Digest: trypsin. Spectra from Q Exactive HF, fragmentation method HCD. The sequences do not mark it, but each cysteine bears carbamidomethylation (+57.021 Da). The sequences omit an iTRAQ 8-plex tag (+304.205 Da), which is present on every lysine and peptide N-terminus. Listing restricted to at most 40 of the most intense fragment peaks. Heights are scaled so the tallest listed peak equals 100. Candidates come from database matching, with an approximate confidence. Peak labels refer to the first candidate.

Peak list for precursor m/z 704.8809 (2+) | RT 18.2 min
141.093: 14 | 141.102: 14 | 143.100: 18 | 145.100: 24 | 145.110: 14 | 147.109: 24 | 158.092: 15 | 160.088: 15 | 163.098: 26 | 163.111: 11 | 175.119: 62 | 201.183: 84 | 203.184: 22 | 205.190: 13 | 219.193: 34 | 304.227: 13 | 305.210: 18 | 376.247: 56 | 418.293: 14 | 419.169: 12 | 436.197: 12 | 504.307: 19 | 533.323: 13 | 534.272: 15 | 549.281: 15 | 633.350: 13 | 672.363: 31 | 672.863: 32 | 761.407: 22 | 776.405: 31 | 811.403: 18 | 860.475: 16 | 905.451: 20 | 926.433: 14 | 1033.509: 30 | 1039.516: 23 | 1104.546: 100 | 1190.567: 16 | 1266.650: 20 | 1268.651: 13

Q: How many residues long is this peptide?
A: Residue count: 9.

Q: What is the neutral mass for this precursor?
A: From (m/z − 1.00728) × 2 we get 1407.747 Da.

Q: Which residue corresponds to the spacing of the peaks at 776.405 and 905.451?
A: Here the gap is 129.046, a match for glutamate (E) with its residue mass of 129.043.

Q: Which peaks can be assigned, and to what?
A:
y1	175.119
y3	436.197
y4	549.281
y6	776.405
y7	905.451
y8	1033.509
b1	376.247
b2	504.307
b3	633.350
b4	761.407
b5	860.475
y1-NH3	158.092
y3-NH3	419.169
intact tag	305.210

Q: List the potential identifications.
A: AQEQVLCTR
Reliability: almost certain, 99%

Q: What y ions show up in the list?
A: y1, y3, y4, y6, y7 and y8.

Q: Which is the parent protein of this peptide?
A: ATP synthase gamma chain (atpG, B0JWV2), residues 35 to 43.

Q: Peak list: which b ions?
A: b1, b2, b3, b4 and b5.